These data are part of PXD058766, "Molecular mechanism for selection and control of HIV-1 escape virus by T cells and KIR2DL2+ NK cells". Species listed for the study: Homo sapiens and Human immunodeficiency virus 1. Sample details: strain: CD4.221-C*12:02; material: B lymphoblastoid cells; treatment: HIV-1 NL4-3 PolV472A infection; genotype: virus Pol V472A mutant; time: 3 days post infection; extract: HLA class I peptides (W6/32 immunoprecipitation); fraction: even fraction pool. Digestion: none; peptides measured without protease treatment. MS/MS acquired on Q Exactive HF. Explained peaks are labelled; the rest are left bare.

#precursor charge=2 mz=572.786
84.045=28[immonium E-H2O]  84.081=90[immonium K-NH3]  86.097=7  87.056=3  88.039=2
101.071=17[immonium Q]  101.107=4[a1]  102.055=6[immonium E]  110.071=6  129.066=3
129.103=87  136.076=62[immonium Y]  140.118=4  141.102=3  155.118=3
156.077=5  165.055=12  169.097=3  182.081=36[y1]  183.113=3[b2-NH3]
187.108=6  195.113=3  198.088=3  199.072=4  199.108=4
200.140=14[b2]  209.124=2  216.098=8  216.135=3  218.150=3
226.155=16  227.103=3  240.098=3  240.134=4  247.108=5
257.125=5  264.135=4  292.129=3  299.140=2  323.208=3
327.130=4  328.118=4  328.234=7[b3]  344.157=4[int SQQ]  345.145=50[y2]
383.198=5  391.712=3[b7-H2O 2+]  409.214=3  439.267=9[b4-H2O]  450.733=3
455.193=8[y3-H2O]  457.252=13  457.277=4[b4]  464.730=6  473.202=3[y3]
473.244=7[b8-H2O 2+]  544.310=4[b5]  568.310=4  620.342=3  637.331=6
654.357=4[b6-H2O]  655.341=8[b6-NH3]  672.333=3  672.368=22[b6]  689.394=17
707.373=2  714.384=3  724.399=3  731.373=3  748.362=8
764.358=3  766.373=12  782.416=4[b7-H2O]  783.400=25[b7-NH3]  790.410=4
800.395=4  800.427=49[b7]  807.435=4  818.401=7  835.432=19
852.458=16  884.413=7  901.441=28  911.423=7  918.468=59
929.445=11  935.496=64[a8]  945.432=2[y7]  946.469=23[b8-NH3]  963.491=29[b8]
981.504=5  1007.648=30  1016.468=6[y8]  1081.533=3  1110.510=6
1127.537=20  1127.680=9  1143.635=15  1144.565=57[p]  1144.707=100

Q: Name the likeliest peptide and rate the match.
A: KAKESQQYY
Confidence: near certain, 99%
Next best: none

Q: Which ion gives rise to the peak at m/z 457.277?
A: m/z 457.277 is labelled b4, which refers to the first 4 residues (KAKE), charge 1+.

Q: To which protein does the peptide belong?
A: Inactive tyrosine-protein kinase PEAK1 (PEAK1, Q9H792, Homo sapiens), residues 1364 to 1372.

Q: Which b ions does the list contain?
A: b2, b3, b4, b5, b6, b7 and b8.

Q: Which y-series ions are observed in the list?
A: y1, y2, y3, y7 and y8.